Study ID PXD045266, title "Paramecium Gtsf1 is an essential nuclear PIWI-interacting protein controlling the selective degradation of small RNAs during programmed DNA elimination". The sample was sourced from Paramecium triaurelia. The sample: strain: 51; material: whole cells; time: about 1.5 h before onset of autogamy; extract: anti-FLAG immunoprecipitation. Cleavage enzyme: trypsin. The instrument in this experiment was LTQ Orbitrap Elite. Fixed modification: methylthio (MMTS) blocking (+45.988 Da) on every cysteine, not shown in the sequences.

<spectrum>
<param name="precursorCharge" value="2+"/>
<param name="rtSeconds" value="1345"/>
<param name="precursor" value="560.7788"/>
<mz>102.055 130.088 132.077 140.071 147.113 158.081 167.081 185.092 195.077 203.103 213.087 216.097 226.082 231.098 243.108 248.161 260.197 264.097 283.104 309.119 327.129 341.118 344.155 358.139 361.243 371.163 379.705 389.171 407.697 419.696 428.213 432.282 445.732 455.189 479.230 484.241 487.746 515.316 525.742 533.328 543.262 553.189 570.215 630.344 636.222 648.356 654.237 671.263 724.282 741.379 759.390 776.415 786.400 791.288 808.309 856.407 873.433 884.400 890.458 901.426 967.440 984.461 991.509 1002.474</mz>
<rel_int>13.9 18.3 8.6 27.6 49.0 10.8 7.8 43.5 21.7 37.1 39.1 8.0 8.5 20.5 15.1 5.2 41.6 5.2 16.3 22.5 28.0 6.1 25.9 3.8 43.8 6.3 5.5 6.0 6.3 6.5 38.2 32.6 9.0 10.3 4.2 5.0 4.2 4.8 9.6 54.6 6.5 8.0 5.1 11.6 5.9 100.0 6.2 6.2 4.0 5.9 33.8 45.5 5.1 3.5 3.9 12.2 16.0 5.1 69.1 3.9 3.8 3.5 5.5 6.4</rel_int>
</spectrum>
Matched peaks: y(6) at 648.356, y(8) at 890.458, y(5) at 533.328, y(1) at 147.113, y(7) at 776.415, y(3) at 361.243, y(2) at 260.197, b(2)-H2O at 213.087, a(2) at 203.103, y(7)-NH3 at 759.390, y(4) at 432.282, b(3)-H2O at 327.129, int TNQ at 344.155, b(2) at 231.098, y(1)-NH3 at 130.088, y(8)-NH3 at 873.433, int NQ at 243.108, a(1) at 102.055, y(6)-H2O at 630.344, b(4)-H2O at 455.189, y(8)++ at 445.732, int TN at 216.097, b(6)-H2O at 671.263, y(7)-H2O++ at 379.705, y(9) at 991.509, b(5)-H2O at 570.215, y(5)-H2O at 515.316, y(9)-NH3++ at 487.746, int NQD at 358.139
Match: ETNQDTATLK
Certainty: 99%
Next best: -
Calculated mass: 1119.5408 Da
Mass error: +2.0 ppm
Matched intensity: 68%
Backbone bonds with an ion: 9 of 9
Measured neutral mass: 1119.543 Da
Specificity: one end was not made by the enzyme